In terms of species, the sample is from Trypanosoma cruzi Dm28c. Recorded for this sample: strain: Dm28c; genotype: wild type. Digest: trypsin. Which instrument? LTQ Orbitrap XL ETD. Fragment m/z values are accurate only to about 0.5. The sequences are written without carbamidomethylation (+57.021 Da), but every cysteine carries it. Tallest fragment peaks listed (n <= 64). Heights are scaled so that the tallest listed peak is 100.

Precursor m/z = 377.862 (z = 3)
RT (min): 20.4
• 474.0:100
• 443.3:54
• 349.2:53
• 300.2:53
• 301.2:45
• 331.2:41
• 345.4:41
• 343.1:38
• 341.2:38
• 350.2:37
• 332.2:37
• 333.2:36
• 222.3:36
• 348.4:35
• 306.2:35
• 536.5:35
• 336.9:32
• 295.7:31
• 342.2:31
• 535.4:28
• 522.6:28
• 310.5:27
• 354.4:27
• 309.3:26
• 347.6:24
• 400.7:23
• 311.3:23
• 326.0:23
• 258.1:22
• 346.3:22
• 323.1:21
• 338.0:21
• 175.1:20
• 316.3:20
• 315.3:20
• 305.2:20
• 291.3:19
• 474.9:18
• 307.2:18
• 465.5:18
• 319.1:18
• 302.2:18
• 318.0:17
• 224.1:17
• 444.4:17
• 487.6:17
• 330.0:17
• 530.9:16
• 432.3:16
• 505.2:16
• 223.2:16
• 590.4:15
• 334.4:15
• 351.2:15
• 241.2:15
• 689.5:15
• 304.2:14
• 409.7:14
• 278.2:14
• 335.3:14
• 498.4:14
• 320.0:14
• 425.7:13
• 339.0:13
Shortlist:
1) ANKEVFHMR [confident]
Modified residues: none
Share of listed intensity explained: 23%
Bond coverage: 7 of 8
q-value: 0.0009
Neutral mass: 1130.564 Da
Fragment annotation: y1 = 175.1, b4++ = 222.3, y4++ = 295.7, y2 = 306.2, y5++ or b6++ = 345.4, y6++ = 409.7, y3 or b4 = 443.3, y7++ = 474.0, y8++ = 530.9, y4 = 590.4, y5 or b6 = 689.5